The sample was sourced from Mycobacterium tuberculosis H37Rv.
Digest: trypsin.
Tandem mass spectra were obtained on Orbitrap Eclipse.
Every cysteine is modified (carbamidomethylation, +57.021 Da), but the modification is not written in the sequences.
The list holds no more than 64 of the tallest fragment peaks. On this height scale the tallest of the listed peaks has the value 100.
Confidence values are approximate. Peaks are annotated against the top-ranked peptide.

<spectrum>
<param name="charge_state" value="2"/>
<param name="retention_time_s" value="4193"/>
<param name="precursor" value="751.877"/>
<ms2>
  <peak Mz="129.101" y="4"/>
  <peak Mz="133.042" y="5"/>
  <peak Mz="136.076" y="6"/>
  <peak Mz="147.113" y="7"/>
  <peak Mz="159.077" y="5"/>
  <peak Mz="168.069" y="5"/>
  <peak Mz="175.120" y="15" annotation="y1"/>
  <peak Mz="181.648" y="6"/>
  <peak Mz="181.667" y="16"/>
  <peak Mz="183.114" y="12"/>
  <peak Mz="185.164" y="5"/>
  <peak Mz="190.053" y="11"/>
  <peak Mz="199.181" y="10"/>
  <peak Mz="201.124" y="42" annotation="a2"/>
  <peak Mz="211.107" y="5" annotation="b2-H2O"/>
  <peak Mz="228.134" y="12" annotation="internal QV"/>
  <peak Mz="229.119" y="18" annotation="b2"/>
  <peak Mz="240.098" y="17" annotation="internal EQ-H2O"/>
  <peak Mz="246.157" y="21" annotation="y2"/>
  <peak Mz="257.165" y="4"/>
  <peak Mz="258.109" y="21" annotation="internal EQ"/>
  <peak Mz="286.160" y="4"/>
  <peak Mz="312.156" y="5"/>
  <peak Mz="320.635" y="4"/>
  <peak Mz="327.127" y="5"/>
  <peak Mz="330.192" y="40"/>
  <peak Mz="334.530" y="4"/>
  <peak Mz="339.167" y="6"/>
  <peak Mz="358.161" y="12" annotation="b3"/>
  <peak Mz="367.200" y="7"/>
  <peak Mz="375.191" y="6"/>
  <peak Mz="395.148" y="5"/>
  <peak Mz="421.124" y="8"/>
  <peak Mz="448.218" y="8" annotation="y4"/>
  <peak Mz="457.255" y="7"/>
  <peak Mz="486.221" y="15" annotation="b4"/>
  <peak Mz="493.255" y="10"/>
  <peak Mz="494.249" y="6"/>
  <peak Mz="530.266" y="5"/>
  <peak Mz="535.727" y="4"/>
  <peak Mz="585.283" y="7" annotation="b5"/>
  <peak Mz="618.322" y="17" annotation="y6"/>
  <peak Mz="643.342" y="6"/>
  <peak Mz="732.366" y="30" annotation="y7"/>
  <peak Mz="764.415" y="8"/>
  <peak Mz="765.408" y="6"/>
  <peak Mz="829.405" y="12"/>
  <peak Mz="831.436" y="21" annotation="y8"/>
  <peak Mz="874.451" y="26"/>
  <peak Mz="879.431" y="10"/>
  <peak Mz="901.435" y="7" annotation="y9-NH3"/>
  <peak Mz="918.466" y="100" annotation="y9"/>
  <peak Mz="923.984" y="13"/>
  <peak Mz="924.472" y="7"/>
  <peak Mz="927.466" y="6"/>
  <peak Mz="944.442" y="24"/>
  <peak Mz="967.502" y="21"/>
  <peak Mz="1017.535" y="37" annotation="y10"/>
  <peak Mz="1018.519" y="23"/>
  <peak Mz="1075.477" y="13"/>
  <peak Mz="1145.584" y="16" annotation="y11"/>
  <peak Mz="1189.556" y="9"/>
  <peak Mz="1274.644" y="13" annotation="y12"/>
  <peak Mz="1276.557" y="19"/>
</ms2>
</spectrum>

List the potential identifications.
DIEQVSVNGLSDAR 99%

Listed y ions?
y1, y2, y4, y6, y7, y8, y9, y10, y11 and y12.